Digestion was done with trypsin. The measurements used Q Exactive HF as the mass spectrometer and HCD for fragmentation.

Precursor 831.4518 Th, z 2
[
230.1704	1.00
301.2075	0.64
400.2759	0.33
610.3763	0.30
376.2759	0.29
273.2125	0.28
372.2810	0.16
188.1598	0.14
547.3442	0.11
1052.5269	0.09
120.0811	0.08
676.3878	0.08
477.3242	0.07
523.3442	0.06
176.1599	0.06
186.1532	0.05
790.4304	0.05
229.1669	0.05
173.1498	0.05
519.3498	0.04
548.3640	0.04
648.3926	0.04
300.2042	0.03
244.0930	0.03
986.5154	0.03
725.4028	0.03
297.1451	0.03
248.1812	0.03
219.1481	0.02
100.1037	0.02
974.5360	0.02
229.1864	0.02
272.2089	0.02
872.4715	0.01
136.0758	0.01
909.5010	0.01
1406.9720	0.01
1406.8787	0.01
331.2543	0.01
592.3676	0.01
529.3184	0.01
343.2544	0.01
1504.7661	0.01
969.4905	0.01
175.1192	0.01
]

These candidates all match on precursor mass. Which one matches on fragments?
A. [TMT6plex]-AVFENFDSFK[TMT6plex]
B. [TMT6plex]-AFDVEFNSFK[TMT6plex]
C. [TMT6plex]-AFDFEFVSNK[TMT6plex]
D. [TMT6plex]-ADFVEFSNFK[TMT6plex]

Option: A; peptide: [TMT6plex]-AVFENFDSFK[TMT6plex]. Matching the b and y ions to the spectrum gives 12 for A, 5 for B, 2 for C and 3 for D.

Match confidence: 99%
Peak identities: 376.2759 y1+, 523.3442 y2+, 610.3763 y3+, 725.4028 y4+, 872.4715 y5+, 986.5154 y6+, 301.2075 b1+, 400.2759 b2+, 547.3442 b3+, 676.3878 b4+, 790.4304 b5+, 1052.5269 b7+, 592.3676 y3-H2O+, 969.4905 y6-NH3+, 273.2125 a1+, 372.2810 a2+, 519.3498 a3+, 648.3926 a4+, 244.0930 EN internal, 120.0811 immonium F, 230.1704 intact tag